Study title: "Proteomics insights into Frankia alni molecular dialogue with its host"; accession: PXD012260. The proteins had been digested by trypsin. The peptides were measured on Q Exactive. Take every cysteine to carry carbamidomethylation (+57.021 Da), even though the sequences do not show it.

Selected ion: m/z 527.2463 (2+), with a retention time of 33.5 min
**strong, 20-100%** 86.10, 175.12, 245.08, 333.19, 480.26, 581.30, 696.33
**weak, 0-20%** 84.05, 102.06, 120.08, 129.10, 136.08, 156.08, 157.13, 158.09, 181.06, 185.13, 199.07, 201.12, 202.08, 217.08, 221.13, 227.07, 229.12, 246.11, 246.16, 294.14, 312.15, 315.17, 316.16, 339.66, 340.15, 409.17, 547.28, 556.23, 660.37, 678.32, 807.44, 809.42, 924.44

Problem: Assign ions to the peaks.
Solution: 84.05: imm. E-H2O, 86.10: imm. L/I, 102.06: a1, 120.08: imm. F, 158.09: y1-NH3, 175.12: y1, 201.12: internal-DL-CO, 217.08: a2, 227.07: b2-H2O, 229.12: internal-DL, 245.08: b2, 246.16: y2, 316.16: y3-NH3, 333.19: y3, 339.66: y6-H2O++, 340.15: b3-H2O, 480.26: y4, 556.23: b5-H2O, 581.30: y5, 678.32: y6-H2O, 696.33: y6, 809.42: y7, 924.44: y8

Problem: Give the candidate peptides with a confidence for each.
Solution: EDLDTFSAR
P(correct): 0.99

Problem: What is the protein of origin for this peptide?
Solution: 3-ketoacyl-CoA thiolase (Thiolase I, acetyl-CoA transferase) (fadA, Q0RG14), residues 167 to 175.

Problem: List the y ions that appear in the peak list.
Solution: y1, y2, y3, y4, y5, y6, y7 and y8.

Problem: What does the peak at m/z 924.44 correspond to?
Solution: The annotation at m/z 924.44 is y8, which stands for the last 8 residues (DLDTFSAR), charge 1+.